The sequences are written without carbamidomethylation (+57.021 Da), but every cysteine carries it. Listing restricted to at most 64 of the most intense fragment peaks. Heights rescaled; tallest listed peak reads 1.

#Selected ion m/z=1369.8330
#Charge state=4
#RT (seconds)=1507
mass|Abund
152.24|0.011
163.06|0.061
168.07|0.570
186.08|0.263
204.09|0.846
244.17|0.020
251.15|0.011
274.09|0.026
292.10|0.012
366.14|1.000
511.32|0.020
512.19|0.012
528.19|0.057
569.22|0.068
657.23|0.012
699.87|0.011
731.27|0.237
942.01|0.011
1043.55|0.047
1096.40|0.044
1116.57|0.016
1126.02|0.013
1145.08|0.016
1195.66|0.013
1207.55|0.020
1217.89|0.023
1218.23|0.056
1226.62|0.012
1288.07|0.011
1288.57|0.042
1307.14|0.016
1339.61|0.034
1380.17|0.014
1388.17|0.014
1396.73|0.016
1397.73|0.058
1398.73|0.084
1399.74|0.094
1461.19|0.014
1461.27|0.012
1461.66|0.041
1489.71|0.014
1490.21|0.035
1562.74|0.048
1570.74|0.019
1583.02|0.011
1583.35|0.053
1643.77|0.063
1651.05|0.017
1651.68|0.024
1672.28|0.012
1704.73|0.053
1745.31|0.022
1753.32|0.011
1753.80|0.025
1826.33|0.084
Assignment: unidentified
Observed mass: 5475.303 Da

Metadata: Enzyme: trypsin. Fragmentation mode: HCD.